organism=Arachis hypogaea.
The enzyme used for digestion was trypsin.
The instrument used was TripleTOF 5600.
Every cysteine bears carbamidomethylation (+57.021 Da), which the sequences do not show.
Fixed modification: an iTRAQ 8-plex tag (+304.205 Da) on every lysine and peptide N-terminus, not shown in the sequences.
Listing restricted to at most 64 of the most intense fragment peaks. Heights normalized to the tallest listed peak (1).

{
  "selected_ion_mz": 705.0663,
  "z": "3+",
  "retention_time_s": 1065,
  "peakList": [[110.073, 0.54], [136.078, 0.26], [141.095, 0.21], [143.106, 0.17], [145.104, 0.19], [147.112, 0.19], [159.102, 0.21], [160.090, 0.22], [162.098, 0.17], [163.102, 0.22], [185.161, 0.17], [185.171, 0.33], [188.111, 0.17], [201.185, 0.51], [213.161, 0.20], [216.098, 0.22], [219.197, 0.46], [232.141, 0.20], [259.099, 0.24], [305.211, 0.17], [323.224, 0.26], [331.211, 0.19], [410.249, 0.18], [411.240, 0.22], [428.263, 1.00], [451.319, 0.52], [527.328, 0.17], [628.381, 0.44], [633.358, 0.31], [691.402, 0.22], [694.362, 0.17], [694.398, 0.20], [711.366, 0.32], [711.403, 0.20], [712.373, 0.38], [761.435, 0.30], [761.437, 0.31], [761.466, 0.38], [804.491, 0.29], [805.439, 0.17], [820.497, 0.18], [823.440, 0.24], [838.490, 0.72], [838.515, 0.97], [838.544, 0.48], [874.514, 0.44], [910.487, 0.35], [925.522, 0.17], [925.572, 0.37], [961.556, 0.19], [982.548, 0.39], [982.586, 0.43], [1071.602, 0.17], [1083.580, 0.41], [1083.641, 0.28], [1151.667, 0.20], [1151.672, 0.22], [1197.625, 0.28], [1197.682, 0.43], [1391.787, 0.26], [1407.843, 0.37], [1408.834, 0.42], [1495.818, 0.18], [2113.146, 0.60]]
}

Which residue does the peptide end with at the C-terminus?
Arginine, R.

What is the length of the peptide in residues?
The peptide is 17 residues long.

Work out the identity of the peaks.
- 232.141: y2 +GR
- 331.211: y3 +V
- 428.263: y4 +P
- 527.328: y5 +V
- 628.381: y6 +T
- 838.515: y8 +PI
- 982.586: y10 +GS
- 1197.682: y12 +NT
- 411.240: y4-NH3
- 820.497: y8-H2O
- 1391.787: y14-H2O
- 961.556: b16-NH3^2
- 305.211: whole tag

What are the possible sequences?
#1 GWRVLNTGSPITVPVGR (prob. 0.99)

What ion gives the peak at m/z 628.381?
The ion y6 gives the peak at m/z 628.381; it corresponds to the last 6 residues (TVPVGR), charge 1+.

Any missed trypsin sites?
Yes: after R3 (1 in all).

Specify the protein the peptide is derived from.
ATP synthase subunit beta (Ahy_B09g099922, A0A444XW75), residues 151 to 167; it is shared, with other genes numbering 1.

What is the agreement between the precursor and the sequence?
m/z (calc) = 705.0776; error = -16.1 ppm.